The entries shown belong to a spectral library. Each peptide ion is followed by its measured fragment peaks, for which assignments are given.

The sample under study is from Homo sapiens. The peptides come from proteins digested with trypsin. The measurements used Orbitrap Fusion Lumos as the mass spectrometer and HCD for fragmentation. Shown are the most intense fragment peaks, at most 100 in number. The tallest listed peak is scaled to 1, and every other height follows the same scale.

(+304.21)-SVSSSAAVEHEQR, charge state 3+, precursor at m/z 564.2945
110.071 | 0.117 Imm-H / 143.118 | 0.055 int. AV-CO /
157.061 | 0.042 / 159.076 | 0.026 int. SA /
171.113 | 0.022 int. AV / 175.119 | 0.151 y1 /
178.409 | 0.263 / 201.123 | 0.026 int. VE-CO /
221.103 | 0.020 / 226.082 | 0.048 /
228.098 | 0.024 / 229.118 | 0.026 int. VE /
230.113 | 0.037 int. SAA / 230.170 | 0.023 /
249.098 | 0.056 int. EH-H2O / 267.109 | 0.091 int. EH /
275.680 | 0.020 / 280.672 | 0.039 /
285.143 | 0.328 y4(2+) / 286.151 | 0.038 y2-NH3 /
289.677 | 0.146 / 303.177 | 0.427 y2 /
315.183 | 0.112 / 324.188 | 0.070 /
340.659 | 0.152 y5-H2O(2+) / 349.665 | 0.096 y5(2+) /
349.694 | 0.042 / 353.707 | 0.031 /
358.699 | 0.471 / 367.704 | 0.248 /
374.237 | 0.035 / 376.710 | 0.045 /
380.220 | 0.025 / 392.247 | 0.199 b1 /
394.218 | 0.054 / 396.151 | 0.035 int. EHE /
399.199 | 0.145 y6(2+) / 403.223 | 0.342 /
412.228 | 0.075 / 414.210 | 0.031 y3-H2O /
432.220 | 0.257 y3 / 434.717 | 0.140 y7(2+) /
447.747 | 0.075 / 463.320 | 0.046 a2 /
470.236 | 0.048 y8(2+) / 473.305 | 0.042 b2-H2O /
490.313 | 0.020 / 491.316 | 0.426 b2 /
495.219 | 0.020 int. VEHE / 513.752 | 0.034 y9(2+) /
552.253 | 0.074 y4-NH3 / 552.621 | 0.021 /
557.268 | 0.025 y10(2+) / 558.291 | 0.030 p-H2O(3+) /
558.624 | 0.040 p-NH3(3+) / 560.337 | 0.154 b3-H2O /
566.257 | 0.022 / 569.279 | 0.752 y4 /
578.347 | 0.288 b3 / 629.359 | 0.022 /
630.332 | 0.038 b10(2+) / 637.384 | 0.036 a4 /
647.369 | 0.279 b4-H2O / 663.285 | 0.019 /
665.380 | 0.264 b4 / 680.311 | 0.142 y5-H2O /
681.298 | 0.053 y5-NH3 / 694.852 | 0.038 b11(2+) /
698.321 | 1.000 y5 / 716.390 | 0.035 /
724.416 | 0.053 a5 / 733.399 | 0.025 /
734.401 | 0.499 b5-H2O / 752.411 | 0.365 b5 /
761.367 | 0.021 / 765.869 | 0.030 /
767.882 | 0.031 / 768.880 | 0.034 /
780.365 | 0.041 y6-NH3 / 795.453 | 0.053 a6 /
797.390 | 0.716 y6 / 805.438 | 0.099 b6-H2O /
822.447 | 0.020 / 823.448 | 0.403 b6 /
850.417 | 0.030 y7-H2O / 851.402 | 0.041 y7-NH3 /
866.490 | 0.030 a7 / 868.427 | 0.698 y7 /
876.473 | 0.027 b7-H2O / 893.484 | 0.021 /
894.485 | 0.600 b7 / 922.439 | 0.021 y8-NH3 /
939.464 | 0.253 y8 / 993.553 | 0.083 b8 /
1026.495 | 0.182 y9 / 1113.527 | 0.105 y10 /
1122.595 | 0.118 b9 / 1200.558 | 0.158 y11 /
1299.626 | 0.051 y12 / 1386.660 | 0.023
Assignment confidence: 99%

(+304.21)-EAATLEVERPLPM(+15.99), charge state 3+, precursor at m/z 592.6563
110.071 | 0.021 / 120.081 | 0.018 /
155.081 | 0.020 / 166.053 | 0.206 y1 /
175.119 | 0.027 / 178.406 | 0.398 /
178.413 | 0.075 / 183.149 | 0.021 /
187.144 | 0.092 int. TL-CO / 199.108 | 0.200 y2-CH4SO /
201.123 | 0.032 / 215.139 | 0.056 int. TL /
226.119 | 0.030 / 230.170 | 0.031 /
233.180 | 0.018 / 243.134 | 0.076 int. LE /
245.095 | 0.025 y2-H2O / 254.161 | 0.020 int. RP /
263.106 | 1.000 y2 / 269.124 | 0.031 /
286.151 | 0.018 int. ER / 305.214 | 0.034 cleaved tag /
316.191 | 0.040 / 330.188 | 0.120 /
339.193 | 0.065 / 344.182 | 0.019 int. TLE /
372.733 | 0.137 / 385.219 | 0.032 int. VER /
386.730 | 0.066 / 406.262 | 0.020 a1 /
429.240 | 0.020 / 434.257 | 0.227 b1 /
451.320 | 0.026 / 473.243 | 0.051 y4 /
477.300 | 0.026 a2 / 496.250 | 0.020 /
505.294 | 0.341 b2 / 514.262 | 0.038 int. EVER /
533.326 | 0.019 / 548.337 | 0.059 a3 /
565.345 | 0.079 y5-CH4SO / 567.361 | 0.024 /
575.329 | 0.024 / 576.331 | 0.565 b3 /
595.356 | 0.079 / 629.344 | 0.097 y5 /
633.353 | 0.119 / 633.390 | 0.018 /
638.365 | 0.054 / 643.358 | 0.018 b9-H2O(2+) /
649.384 | 0.064 a4 / 652.363 | 0.156 b9(2+) /
658.366 | 0.032 / 659.369 | 0.563 b4-H2O /
676.377 | 0.059 / 677.379 | 0.814 b4 /
694.388 | 0.238 y6-CH4SO / 700.396 | 0.023 /
700.889 | 0.098 b10(2+) / 706.388 | 0.063 /
724.398 | 0.059 / 734.428 | 0.059 /
740.375 | 0.040 y6-H2O / 742.932 | 0.019 /
743.433 | 0.768 / 748.425 | 0.033 b11-H2O(2+) /
757.431 | 0.388 b11(2+) / 758.386 | 0.316 y6 /
762.469 | 0.023 a5 / 772.452 | 0.057 b5-H2O /
790.463 | 0.199 b5 / 793.455 | 0.389 y7-CH4SO /
809.486 | 0.025 / 837.481 | 0.037 /
839.446 | 0.031 y7-H2O / 857.454 | 0.368 y7 /
866.425 | 0.020 / 891.510 | 0.022 a6 /
904.488 | 0.093 / 919.505 | 0.232 b6 /
922.498 | 0.429 y8-CH4SO / 938.529 | 0.020 /
968.485 | 0.100 y8-H2O / 986.496 | 0.385 y8 /
1018.570 | 0.025 b7 / 1024.519 | 0.021 /
1027.530 | 0.017 / 1035.582 | 0.095 y9-CH4SO /
1099.579 | 0.053 y9 / 1136.628 | 0.029 y10-CH4SO /
1147.611 | 0.027 b8 / 1323.724 | 0.023 /
1324.722 | 0.051 / 1325.721 | 0.069 /
1328.733 | 0.042 / 1330.738 | 0.055 /
1352.714 | 0.027 / 1356.727 | 0.018 /
1357.724 | 0.021 / 1359.734 | 0.027
Assignment confidence: 99%

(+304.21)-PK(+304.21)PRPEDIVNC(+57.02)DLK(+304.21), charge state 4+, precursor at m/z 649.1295
110.071 | 0.023 / 178.406 | 0.474 /
178.413 | 0.095 / 201.123 | 0.031 /
230.059 | 0.024 / 230.170 | 0.083 /
233.180 | 0.032 / 275.080 | 0.049 int. NC(+57.02) /
276.064 | 0.082 int. C(+57.02)D / 282.705 | 0.024 y2(2+) /
305.214 | 0.084 cleaved tag / 323.225 | 0.030 /
388.288 | 0.081 / 390.107 | 0.052 int. NC(+57.02)D /
417.788 | 0.046 b2(2+) / 420.235 | 0.031 y4(2+) /
450.317 | 0.046 / 451.320 | 1.000 y1 /
452.959 | 0.033 / 476.619 | 0.057 /
476.953 | 0.653 b7(3+) / 514.318 | 0.046 /
514.648 | 0.210 b8(3+) / 535.852 | 0.033 b4-NH3(2+) /
538.339 | 0.113 / 544.366 | 0.033 b4(2+) /
547.338 | 0.035 / 547.671 | 0.284 b9(3+) /
563.401 | 0.028 / 564.404 | 0.548 y2 /
574.387 | 0.023 / 576.354 | 0.043 /
585.351 | 0.026 / 585.685 | 0.379 b10(3+) /
591.361 | 0.066 / 608.692 | 0.047 /
624.022 | 0.049 / 629.697 | 0.156 /
634.359 | 0.026 / 636.365 | 0.025 /
637.366 | 0.046 / 639.028 | 0.049 b11(3+) /
640.621 | 0.022 / 641.360 | 0.052 /
644.624 | 0.021 p-H2O(4+) / 644.874 | 0.134 p-NH3(4+) /
645.123 | 0.100 p-NH3(4+) iso1 / 647.035 | 0.090 /
657.413 | 0.047 b6(2+) / 661.420 | 0.025 y3-H2O /
671.696 | 0.191 / 677.037 | 0.039 /
677.371 | 0.552 b12(3+) / 679.431 | 0.376 y3 /
706.413 | 0.086 b7-NH3(2+) / 714.425 | 0.061 /
714.926 | 0.627 b7(2+) / 741.435 | 0.025 /
762.956 | 0.035 b8-NH3(2+) / 763.766 | 0.024 /
770.972 | 0.038 / 771.469 | 0.438 b8(2+) /
797.956 | 0.029 / 800.456 | 0.022 /
800.963 | 0.027 / 805.784 | 0.035 /
807.005 | 0.128 / 811.459 | 0.069 /
811.792 | 0.123 / 820.503 | 0.031 /
821.003 | 0.348 b9(2+) / 829.514 | 0.034 /
834.571 | 0.024 b2 / 839.461 | 0.183 y4 /
849.446 | 0.025 / 864.027 | 0.035 /
877.523 | 0.022 / 878.024 | 0.366 b10(2+) /
880.476 | 0.022 y12(2+) / 929.486 | 0.021 /
934.986 | 0.033 / 935.486 | 0.078 y5-H2O /
953.503 | 0.133 y5 / 964.472 | 0.046 /
1007.040 | 0.106 b12-NH3(2+) / 1015.049 | 0.023 /
1015.552 | 0.272 b12(2+) / 1133.623 | 0.022 /
1136.115 | 0.036 / 1137.115 | 0.044 /
1139.124 | 0.021 / 1141.126 | 0.034 /
1142.130 | 0.037 / 1165.656 | 0.027 y7 /
1273.721 | 0.025 / 1594.901 | 0.023 /
1599.917 | 0.024 / 1821.772 | 0.025 /
1869.956 | 0.025 / 1874.979 | 0.029
Assignment confidence: 99%

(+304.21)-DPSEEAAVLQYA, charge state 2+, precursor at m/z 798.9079
110.071 | 0.046 / 111.720 | 0.018 /
136.076 | 0.116 Imm-Y / 143.118 | 0.021 /
159.550 | 0.017 / 171.112 | 0.022 /
178.407 | 1.000 / 178.414 | 0.068 /
185.165 | 0.052 / 199.071 | 0.032 /
199.787 | 0.024 / 201.087 | 0.031 /
213.159 | 0.040 / 217.546 | 0.022 /
225.123 | 0.034 / 230.170 | 0.051 /
233.180 | 0.019 / 234.183 | 0.019 /
241.081 | 0.019 / 242.150 | 0.267 int. AAV /
245.095 | 0.030 / 246.123 | 0.031 /
247.107 | 0.093 / 253.118 | 0.099 y2 /
259.092 | 0.066 / 264.134 | 0.043 /
272.124 | 0.020 int. EAA / 274.119 | 0.018 /
275.102 | 0.039 / 284.196 | 0.019 int. AVL /
293.661 | 0.046 / 295.140 | 0.021 /
305.215 | 0.042 cleaved tag / 323.225 | 0.067 /
330.129 | 0.022 int. EEA / 333.187 | 0.017 /
358.182 | 0.181 / 359.138 | 0.022 /
363.166 | 0.106 y3-H2O / 364.151 | 0.018 y3-NH3 /
367.188 | 0.048 / 367.688 | 0.049 /
404.284 | 0.025 / 405.213 | 0.043 int. LQY /
418.298 | 0.023 / 420.241 | 0.442 b1 /
422.704 | 0.083 / 431.207 | 0.019 /
431.709 | 0.792 / 443.177 | 0.020 int. PSEE /
451.320 | 0.083 / 458.223 | 0.050 /
467.228 | 0.587 / 467.729 | 0.682 /
477.299 | 0.091 / 493.219 | 0.018 /
502.746 | 0.192 / 503.248 | 0.208 /
517.295 | 0.028 b2 / 552.368 | 0.020 /
552.782 | 0.027 / 585.251 | 0.023 int. PSEEAA /
585.968 | 0.032 / 586.255 | 0.026 /
586.316 | 0.057 b3-H2O / 593.271 | 0.033 /
595.326 | 0.021 / 595.631 | 0.024 /
595.825 | 0.057 / 598.389 | 0.041 /
601.250 | 0.018 / 604.326 | 0.165 b3 /
620.332 | 0.021 / 628.965 | 0.018 /
658.382 | 0.033 / 666.338 | 0.021 /
715.359 | 0.036 b4-H2O / 733.368 | 0.269 b4 /
754.882 | 0.025 / 757.453 | 0.042 /
862.411 | 0.203 b5 / 929.717 | 0.033 /
933.448 | 0.235 b6 / 976.490 | 0.045 a7 /
986.475 | 0.021 b7-H2O / 987.477 | 0.025 b7-H2O iso1 /
1004.485 | 0.549 b7 / 1005.488 | 0.614 b7 iso1 /
1053.577 | 0.030 / 1075.557 | 0.035 a8 /
1103.554 | 0.179 b8 / 1104.556 | 0.289 /
1185.536 | 0.059 / 1216.634 | 0.028 b9 /
1217.641 | 0.076 / 1239.657 | 0.025 /
1420.818 | 0.032 / 1424.818 | 0.029 /
1426.846 | 0.021 / 1442.846 | 0.018
Assignment confidence: 99%